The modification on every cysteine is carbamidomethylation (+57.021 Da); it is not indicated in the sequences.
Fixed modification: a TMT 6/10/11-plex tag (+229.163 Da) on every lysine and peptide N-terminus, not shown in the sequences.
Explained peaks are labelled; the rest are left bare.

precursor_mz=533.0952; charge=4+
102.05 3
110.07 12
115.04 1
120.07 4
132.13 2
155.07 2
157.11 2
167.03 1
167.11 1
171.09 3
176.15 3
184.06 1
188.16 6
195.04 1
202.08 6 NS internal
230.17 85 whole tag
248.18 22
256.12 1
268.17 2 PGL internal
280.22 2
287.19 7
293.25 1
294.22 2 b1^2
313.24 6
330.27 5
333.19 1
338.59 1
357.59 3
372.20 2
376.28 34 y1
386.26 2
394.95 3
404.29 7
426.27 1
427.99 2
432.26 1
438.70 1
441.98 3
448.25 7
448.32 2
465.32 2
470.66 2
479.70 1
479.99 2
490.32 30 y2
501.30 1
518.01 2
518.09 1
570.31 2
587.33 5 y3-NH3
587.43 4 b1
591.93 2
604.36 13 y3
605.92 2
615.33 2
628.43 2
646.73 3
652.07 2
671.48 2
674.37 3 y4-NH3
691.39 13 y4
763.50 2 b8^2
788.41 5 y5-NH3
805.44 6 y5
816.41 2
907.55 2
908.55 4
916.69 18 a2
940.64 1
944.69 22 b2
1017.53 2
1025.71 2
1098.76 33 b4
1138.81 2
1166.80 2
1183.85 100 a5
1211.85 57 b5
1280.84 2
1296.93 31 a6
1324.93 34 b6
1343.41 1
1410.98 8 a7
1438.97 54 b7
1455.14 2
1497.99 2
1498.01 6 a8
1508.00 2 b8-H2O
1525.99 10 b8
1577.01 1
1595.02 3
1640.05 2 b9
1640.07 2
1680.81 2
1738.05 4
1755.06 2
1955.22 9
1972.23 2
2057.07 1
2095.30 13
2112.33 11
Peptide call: KKPGLLNSNNK (near certain, 99%)
Chemical formula: C84[13C]16H173N21[15N]4O24; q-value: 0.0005; From protein: MYND-type zinc finger-containing chromatin reader ZMYND8 (ZMYND8, Q9ULU4); Precursor neutral mass: 2128.352 Da; Residues the ladder does not order: P3-G4

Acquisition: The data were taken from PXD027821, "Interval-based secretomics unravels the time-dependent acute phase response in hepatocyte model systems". The sample comes from Homo sapiens. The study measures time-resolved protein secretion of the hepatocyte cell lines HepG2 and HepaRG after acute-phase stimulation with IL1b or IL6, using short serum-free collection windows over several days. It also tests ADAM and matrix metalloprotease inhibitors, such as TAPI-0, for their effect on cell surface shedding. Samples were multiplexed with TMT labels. Recorded for this sample: material: secretome (cell culture supernatant). The peptides result from digestion with trypsin. MS instrument: Q Exactive.